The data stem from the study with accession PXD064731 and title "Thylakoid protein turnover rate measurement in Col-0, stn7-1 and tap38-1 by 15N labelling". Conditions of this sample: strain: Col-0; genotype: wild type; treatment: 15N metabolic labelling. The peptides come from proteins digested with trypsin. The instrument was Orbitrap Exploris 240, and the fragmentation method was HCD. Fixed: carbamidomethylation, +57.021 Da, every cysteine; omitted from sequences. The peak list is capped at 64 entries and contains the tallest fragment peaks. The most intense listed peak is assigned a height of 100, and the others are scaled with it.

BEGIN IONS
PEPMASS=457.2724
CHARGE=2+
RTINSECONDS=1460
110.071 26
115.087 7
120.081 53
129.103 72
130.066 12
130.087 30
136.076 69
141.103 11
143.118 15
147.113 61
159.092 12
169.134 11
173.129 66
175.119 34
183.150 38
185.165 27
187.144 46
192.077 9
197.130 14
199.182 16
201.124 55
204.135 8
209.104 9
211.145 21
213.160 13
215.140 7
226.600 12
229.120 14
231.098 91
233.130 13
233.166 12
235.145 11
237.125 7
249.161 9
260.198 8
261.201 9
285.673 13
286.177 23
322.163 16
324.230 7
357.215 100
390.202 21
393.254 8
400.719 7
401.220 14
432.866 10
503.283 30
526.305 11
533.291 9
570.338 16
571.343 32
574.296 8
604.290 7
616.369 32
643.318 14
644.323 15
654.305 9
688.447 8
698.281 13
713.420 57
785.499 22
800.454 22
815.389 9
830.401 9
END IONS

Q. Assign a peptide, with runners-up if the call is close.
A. ISPLINEK [99%]

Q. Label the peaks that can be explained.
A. 129.10: y1-H2O, 130.09: y1-NH3, 147.11: y1, 173.13: a2, 201.12: b2, 324.23: int(PLI), 357.22: y6++, 390.20: y3, 393.25: b4-H2O, 503.28: y4, 616.37: y5, 713.42: y6, 800.45: y7